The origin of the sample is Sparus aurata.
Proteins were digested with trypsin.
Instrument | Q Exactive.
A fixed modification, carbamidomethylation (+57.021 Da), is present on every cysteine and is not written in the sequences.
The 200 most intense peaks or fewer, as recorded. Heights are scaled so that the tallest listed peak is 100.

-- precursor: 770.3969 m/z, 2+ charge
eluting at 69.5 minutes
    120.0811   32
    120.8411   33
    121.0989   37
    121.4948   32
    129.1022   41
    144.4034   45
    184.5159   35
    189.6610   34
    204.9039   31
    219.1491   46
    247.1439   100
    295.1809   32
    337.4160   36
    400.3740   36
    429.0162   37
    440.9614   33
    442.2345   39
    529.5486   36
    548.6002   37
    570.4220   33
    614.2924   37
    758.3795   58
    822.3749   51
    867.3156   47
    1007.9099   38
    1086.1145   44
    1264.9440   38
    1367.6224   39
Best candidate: VFLTSGLGGM(+15.99)SGAQAK [possible, 60%]; else anything else [possible, 40%]
Labelled peaks: 120.0811 -> imm F; 129.1022 -> y1-H2O; 219.1491 -> a2; 247.1439 -> b2; 758.3795 -> y9-CH4SO; 822.3749 -> y9